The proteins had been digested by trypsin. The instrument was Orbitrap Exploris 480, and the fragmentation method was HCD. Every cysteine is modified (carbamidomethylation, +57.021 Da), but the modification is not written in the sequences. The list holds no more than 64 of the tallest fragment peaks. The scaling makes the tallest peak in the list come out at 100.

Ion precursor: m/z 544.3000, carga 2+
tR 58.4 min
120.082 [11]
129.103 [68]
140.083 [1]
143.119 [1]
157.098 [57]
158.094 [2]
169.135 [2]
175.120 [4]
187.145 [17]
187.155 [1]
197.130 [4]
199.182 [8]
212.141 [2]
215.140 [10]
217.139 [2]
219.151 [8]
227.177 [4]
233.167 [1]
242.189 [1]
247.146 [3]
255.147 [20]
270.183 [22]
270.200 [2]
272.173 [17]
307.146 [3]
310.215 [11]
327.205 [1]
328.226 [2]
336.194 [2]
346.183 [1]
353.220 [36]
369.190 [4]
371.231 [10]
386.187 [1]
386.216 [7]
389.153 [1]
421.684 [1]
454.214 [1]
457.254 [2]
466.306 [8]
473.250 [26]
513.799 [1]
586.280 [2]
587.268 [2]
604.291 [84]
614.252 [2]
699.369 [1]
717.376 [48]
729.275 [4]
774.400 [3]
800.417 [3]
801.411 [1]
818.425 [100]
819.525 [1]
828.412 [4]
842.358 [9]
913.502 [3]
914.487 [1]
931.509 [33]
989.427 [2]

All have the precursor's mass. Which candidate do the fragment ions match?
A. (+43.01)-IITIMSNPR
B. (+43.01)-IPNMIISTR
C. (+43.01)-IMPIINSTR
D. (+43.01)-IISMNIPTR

Answer: A ((+43.01)-IITIMSNPR).

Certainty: 90%
Marked peaks: 129.103 is a1; 157.098 is b1; 158.094 is y1-NH3; 175.120 is y1; 187.145 is int. IT-CO; 197.130 is int. IT-H2O; 215.140 is int. IT; 242.189 is a2; 255.147 is y2-NH3; 270.183 is b2; 272.173 is y2; 310.215 is int. ITI-H2O; 328.226 is int. ITI; 346.183 is int. TIM; 353.220 is b3-H2O; 369.190 is y3-NH3; 371.231 is b3; 386.216 is y3; 457.254 is y8-H2O^2; 466.306 is b4-H2O; 473.250 is y4; 586.280 is y5-H2O; 587.268 is y5-NH3; 604.291 is y5; 699.369 is y6-H2O; 717.376 is y6; 800.417 is y7-H2O; 818.425 is y7; 913.502 is y8-H2O; 914.487 is y8-NH3; 931.509 is y8